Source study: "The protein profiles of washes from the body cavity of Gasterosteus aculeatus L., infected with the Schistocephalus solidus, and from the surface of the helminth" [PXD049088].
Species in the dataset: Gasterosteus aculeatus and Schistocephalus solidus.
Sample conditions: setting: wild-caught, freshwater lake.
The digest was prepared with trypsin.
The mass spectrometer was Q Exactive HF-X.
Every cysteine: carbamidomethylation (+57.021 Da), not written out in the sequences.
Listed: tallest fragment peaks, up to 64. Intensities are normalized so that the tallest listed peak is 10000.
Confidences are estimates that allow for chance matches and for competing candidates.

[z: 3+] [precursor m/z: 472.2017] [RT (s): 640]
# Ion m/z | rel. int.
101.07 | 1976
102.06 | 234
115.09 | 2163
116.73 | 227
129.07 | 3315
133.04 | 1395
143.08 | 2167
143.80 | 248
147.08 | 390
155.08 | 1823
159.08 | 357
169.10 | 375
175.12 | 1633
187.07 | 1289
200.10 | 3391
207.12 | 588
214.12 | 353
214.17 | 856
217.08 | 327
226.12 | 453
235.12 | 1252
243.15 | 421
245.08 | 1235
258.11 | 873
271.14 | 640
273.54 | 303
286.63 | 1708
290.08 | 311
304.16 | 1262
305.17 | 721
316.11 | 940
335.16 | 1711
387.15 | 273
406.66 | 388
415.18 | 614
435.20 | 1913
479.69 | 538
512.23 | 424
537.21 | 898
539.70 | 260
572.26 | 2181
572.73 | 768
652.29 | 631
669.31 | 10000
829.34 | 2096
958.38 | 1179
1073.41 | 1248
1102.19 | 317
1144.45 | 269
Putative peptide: GAAAADECPHMER
Confidence: high
Alternatives: -
Modifications: only the fixed ones
Monoisotopic mass: 1413.5765 Da
Error: +4.8 ppm
Matched intensity: 89%
Backbone bonds with an ion: 11 of 12
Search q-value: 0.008
Protein match: Cystatin domain-containing protein (A0AAQ4PPN2)
Protein positions: 153-165
Organism: Gasterosteus aculeatus
Measured neutral mass: 1413.583 Da
Order taken from the database: G1-A2
Marked peaks: a2 101.07, imm. E 102.06, internal-AA-28 115.09, b2 129.07, imm. C(cam) 133.04, internal-AA 143.08, internal-AD-28 159.08, y1 175.12, internal-AD 187.07, b3 200.10, internal-PH-28 207.12, internal-AAA 214.12, internal-DE-28 217.08, internal-PH 235.12, a4 243.15, internal-DE 245.08, internal-AAD 258.11, b4 271.14, y4^2 286.63, internal-EC 290.08, y2 304.16, internal-ADE 316.11, y5^2 335.16, internal-AADE 387.15, y6-17^2 406.66, y6^2 415.18, y3 435.20, y7^2 479.69, y8^2 537.21, y4 572.26, y9^2 572.73, y5-17 652.29, y5 669.31, y6 829.34, y7 958.38, y8 1073.41, y9 1144.45